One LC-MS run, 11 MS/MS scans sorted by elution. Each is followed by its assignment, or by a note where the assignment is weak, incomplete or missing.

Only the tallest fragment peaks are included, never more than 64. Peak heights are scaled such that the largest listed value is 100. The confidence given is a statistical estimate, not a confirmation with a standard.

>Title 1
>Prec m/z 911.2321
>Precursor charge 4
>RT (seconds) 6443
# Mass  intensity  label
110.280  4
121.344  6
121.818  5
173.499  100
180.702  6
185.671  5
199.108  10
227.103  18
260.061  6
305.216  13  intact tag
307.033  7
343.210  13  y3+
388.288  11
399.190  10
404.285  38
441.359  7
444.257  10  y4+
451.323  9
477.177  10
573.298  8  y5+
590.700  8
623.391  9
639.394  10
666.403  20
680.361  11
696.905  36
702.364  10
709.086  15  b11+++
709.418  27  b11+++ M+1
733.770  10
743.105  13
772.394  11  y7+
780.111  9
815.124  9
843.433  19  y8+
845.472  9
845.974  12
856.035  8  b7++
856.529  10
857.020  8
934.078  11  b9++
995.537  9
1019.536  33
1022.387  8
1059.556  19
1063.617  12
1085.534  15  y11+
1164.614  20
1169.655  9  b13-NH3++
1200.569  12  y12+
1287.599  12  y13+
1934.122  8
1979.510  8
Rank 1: (+304.21)-DK(+304.21)K(+304.21)PSLEGVEETESN(+0.98)GGQAAQETPAR - 90%
Modified residues: a TMTpro tag on the N-terminus, a TMTpro tag on K2, a TMTpro tag on K3 and deamidation on N15; Theoretical neutral mass: 3640.9002 Da; Measured neutral mass: 3640.899 Da; Order not fixed by the main ion series: D1-E7, G8-V9, T12-E13, G16-Q18, A20-Q21, P24-R26

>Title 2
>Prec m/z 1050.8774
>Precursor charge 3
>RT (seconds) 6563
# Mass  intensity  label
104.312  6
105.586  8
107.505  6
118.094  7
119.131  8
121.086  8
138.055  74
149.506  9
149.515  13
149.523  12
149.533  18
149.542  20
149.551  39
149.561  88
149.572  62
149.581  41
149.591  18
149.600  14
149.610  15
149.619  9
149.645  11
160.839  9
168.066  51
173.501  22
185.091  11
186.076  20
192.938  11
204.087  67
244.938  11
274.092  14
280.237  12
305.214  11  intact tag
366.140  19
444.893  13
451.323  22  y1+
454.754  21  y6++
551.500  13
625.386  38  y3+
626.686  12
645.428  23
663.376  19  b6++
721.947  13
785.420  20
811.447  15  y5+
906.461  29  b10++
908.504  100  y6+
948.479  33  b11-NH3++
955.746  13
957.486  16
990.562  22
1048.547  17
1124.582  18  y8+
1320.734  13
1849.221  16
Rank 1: (+304.21)-MK(+304.21)VENDENNETLSEPGESSK(+304.21) as its M+1 isotope - 85% / other - 15%
Modified residues: a TMTpro tag on the N-terminus, a TMTpro tag on K2 and a TMTpro tag on K20; Theoretical neutral mass: 3148.6016 Da; Measured neutral mass: 3149.610 Da (M+1 peak); Order not fixed by the main ion series: M1-D6, E7-E10, T11-L12, S13-E14, G16-E17

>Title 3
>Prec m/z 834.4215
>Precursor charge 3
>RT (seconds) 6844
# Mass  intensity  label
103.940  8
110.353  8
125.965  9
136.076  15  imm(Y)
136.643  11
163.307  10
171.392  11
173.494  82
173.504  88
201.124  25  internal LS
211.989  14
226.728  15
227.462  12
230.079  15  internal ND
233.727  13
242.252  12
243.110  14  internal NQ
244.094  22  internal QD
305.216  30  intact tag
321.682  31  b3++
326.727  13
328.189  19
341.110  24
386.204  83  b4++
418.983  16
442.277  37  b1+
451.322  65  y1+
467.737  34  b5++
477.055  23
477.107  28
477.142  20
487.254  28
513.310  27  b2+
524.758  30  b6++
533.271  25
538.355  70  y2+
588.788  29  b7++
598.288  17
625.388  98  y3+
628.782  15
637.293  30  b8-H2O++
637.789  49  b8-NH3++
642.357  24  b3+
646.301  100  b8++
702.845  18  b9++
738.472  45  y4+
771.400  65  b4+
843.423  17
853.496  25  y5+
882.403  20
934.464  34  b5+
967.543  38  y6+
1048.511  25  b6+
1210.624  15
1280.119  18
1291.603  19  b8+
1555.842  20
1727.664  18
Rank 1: (+304.21)-HAEEYNQDLENDLSSK(+304.21) as its M+1 isotope - 99%
Modified residues: a TMTpro tag on the N-terminus and a TMTpro tag on K16; Theoretical neutral mass: 2499.2375 Da; Measured neutral mass: 2500.243 Da (M+1 peak); Order not fixed by the main ion series: none

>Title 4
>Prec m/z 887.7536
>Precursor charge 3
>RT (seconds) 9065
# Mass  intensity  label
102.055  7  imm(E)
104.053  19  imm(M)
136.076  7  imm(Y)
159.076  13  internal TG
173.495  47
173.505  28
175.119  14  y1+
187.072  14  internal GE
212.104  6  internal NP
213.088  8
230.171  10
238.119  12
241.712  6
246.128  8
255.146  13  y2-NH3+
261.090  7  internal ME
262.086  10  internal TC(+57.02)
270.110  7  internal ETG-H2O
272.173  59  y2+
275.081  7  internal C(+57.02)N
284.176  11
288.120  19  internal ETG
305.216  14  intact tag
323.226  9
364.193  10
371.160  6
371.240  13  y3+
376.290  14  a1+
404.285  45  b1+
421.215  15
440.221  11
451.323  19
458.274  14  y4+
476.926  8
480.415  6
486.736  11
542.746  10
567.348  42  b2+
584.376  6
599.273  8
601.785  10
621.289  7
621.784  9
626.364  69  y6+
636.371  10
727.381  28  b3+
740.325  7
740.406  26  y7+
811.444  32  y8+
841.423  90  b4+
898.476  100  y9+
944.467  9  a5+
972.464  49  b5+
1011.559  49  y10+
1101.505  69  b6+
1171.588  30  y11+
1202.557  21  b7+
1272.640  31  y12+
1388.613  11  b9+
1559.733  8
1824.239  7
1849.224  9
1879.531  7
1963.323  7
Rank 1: (+304.21)-VYC(+57.02)NMETGETC(+57.02)ISANPASVPR as its M+1 isotope - 99%
Modified residues: a TMTpro tag on the N-terminus, carbamidomethylation on C3 and carbamidomethylation on C11; Theoretical neutral mass: 2659.2365 Da; Measured neutral mass: 2660.239 Da (M+1 peak); Order not fixed by the main ion series: G8-E9, P16-A17

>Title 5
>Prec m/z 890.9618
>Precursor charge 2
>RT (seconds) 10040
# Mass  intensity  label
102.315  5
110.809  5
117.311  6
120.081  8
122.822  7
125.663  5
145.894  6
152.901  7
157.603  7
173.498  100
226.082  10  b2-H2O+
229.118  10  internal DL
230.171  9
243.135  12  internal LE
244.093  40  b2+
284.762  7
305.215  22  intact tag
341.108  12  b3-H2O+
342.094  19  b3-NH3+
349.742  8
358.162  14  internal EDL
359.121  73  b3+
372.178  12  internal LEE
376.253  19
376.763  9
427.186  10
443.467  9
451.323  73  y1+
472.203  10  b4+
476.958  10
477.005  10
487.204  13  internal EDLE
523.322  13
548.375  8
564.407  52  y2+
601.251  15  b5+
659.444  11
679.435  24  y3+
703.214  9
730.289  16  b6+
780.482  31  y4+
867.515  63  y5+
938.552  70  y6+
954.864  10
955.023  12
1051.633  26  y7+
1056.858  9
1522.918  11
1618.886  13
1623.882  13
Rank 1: NEDLEEIASTDLK(+304.21) - 99%
Modified residues: a TMTpro tag on K13; Theoretical neutral mass: 1779.9063 Da; Measured neutral mass: 1779.909 Da; Order not fixed by the main ion series: N1-E2

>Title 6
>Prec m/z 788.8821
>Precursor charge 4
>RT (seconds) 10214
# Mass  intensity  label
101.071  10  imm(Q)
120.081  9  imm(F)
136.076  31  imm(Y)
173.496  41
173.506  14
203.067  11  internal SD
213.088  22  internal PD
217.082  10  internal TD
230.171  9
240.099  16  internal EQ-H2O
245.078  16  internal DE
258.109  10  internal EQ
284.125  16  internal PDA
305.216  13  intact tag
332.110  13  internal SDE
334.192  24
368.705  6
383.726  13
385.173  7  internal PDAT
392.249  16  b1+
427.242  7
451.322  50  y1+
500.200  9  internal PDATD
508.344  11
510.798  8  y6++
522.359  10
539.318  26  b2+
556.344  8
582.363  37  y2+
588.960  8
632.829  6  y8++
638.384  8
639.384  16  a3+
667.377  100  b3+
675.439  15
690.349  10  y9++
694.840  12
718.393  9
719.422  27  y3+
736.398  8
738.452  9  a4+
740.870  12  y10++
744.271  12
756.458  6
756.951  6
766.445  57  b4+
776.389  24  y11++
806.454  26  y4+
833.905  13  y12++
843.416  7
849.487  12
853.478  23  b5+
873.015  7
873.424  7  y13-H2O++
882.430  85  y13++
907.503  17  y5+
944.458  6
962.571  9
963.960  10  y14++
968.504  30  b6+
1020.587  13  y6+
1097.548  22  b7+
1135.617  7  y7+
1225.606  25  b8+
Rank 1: (+304.21)-SFQVSDEQYPDATDEDLTSHMK(+304.21) as its M+1 isotope - 99%
Modified residues: a TMTpro tag on the N-terminus and a TMTpro tag on K22; Theoretical neutral mass: 3150.4949 Da; Measured neutral mass: 3151.499 Da (M+1 peak); Order not fixed by the main ion series: none

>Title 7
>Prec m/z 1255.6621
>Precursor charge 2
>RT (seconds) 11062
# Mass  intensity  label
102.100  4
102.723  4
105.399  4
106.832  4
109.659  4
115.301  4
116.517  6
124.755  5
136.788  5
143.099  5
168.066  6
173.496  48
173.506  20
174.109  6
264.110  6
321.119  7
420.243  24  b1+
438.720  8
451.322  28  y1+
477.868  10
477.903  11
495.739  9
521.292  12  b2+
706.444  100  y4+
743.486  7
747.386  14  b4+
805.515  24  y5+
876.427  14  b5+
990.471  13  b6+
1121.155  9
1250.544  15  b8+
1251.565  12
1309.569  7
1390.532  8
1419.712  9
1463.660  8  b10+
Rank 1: (+304.21)-DTPEENMEVNIQVPSAK(+304.21) as its M+1 isotope - 99%
Modified residues: a TMTpro tag on the N-terminus and a TMTpro tag on K17; Theoretical neutral mass: 2508.3027 Da; Measured neutral mass: 2509.310 Da (M+1 peak); Order not fixed by the main ion series: P3-E4, M7-E8, V9-N10, I11-Q12, P14-A16

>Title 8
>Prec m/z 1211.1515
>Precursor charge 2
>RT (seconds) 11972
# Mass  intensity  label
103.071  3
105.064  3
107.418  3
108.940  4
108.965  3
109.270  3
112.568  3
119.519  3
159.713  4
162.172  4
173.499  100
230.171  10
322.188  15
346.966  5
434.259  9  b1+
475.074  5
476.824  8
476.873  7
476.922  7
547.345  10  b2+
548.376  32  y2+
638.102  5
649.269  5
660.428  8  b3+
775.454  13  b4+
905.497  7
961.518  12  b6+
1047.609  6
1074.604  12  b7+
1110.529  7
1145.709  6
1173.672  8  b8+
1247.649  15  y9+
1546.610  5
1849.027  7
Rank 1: (+304.21)-ELIDEGIVPEEGGTEPK(+304.21) as its M+1 isotope - 99%
Modified residues: a TMTpro tag on the N-terminus and a TMTpro tag on K17; Theoretical neutral mass: 2419.2979 Da; Measured neutral mass: 2420.288 Da (M+1 peak); Order not fixed by the main ion series: E5-G6, P9-E15, P16-K17

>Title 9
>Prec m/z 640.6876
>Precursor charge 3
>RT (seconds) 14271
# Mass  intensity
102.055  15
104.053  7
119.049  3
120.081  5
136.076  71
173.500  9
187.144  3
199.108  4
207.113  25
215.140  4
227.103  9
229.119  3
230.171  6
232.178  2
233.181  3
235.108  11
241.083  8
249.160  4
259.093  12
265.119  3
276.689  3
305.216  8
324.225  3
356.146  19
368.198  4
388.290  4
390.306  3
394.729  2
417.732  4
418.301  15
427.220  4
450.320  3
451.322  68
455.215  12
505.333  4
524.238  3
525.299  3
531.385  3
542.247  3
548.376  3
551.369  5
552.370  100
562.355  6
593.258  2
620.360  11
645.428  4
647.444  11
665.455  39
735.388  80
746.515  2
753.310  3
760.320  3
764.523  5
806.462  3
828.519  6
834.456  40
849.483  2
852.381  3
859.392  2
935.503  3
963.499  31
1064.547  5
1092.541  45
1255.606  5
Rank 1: not identified
Measured neutral mass: 1919.041 Da

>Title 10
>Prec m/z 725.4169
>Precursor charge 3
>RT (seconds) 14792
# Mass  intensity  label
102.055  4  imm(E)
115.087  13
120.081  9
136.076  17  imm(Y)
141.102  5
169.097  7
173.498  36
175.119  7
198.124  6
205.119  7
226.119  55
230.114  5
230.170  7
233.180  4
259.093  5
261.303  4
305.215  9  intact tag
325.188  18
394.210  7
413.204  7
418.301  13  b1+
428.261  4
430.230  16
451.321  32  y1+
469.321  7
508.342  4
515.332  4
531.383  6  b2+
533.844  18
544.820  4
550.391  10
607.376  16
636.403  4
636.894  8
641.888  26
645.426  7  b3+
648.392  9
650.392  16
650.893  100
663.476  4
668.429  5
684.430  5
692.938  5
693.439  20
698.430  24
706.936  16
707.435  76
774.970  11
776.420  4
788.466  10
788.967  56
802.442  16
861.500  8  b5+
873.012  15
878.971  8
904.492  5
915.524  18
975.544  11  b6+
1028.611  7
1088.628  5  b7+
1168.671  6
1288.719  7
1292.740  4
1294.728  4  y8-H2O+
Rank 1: (+304.21)-IINTDNLLTEYQK(+304.21) as its M+1 isotope - 75% / other - 25%
Measured neutral mass: 2173.229 Da (M+1 peak)

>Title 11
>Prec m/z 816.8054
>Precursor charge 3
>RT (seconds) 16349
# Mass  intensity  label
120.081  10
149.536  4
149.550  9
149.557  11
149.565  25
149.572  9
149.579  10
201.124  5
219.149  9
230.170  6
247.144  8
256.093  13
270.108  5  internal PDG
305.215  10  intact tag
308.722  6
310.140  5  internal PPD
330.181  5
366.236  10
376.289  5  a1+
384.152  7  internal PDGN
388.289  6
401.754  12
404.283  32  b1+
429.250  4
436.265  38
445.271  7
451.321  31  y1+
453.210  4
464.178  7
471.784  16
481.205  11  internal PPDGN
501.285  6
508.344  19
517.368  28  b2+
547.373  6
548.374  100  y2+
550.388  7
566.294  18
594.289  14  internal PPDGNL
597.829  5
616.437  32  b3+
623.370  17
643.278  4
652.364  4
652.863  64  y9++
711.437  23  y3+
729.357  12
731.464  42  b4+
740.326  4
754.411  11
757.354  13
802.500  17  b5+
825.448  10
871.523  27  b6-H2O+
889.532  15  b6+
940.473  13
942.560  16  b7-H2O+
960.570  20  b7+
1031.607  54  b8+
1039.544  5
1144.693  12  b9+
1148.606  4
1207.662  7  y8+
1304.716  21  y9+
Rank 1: (+304.21)-VLVDASAALPPDGNLYPK(+304.21) - 99%
Modified residues: a TMTpro tag on the N-terminus and a TMTpro tag on K18; Theoretical neutral mass: 2447.3921 Da; Measured neutral mass: 2447.394 Da; Order not fixed by the main ion series: P11-L15

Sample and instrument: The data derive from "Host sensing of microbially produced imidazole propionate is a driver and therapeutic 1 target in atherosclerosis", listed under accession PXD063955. Sample from Mus musculus. Digest: trypsin. MS2 spectra: HCD, acquired on Orbitrap Fusion.